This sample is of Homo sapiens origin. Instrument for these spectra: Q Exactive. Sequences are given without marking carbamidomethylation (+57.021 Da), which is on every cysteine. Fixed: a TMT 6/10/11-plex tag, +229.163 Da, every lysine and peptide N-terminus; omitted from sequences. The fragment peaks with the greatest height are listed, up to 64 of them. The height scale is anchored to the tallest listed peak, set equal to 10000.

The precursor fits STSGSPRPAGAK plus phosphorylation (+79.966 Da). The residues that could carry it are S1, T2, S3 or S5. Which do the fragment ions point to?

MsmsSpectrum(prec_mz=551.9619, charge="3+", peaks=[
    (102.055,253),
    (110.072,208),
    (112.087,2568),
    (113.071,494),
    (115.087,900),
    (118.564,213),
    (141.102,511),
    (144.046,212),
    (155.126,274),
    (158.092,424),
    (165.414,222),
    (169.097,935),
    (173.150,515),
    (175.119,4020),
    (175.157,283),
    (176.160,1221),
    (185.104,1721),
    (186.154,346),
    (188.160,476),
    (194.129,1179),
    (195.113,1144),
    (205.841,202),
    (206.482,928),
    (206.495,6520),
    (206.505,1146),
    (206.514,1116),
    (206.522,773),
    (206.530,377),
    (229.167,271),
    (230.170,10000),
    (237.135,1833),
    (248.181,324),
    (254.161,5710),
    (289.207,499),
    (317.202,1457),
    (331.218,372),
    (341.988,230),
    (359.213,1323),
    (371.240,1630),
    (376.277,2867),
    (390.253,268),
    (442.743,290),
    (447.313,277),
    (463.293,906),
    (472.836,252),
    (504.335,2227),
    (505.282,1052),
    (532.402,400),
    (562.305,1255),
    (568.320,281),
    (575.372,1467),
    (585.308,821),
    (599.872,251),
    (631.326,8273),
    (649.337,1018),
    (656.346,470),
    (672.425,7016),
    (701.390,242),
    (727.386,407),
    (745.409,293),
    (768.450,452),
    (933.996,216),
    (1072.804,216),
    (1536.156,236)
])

Checked against b3+ at 505.282 and b4+ at 562.305: S5 fits, no fit for S3. The ions b3+ at 505.282 and b4+ at 562.305 fit S5 and not T2. Judged by b1+ at 317.202, b3+ at 505.282 and b4+ at 562.305, the fit is to S5 and not to S1. So it is S5: STSGS[+79.9663]PRPAGAK.

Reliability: 0.99
Fragment annotation:
R-NH3 immonium: 112.09
whole tag: 230.17
a1+: 289.21
b1+: 317.20
y1+: 376.28
a2+: 390.25
b7-H3PO4++: 442.74
y2+: 447.31
y7++: 463.29
y3+: 504.34
b3+: 505.28
b4+: 562.31
y4+: 575.37
b5-H3PO4+: 631.33
y5+: 672.43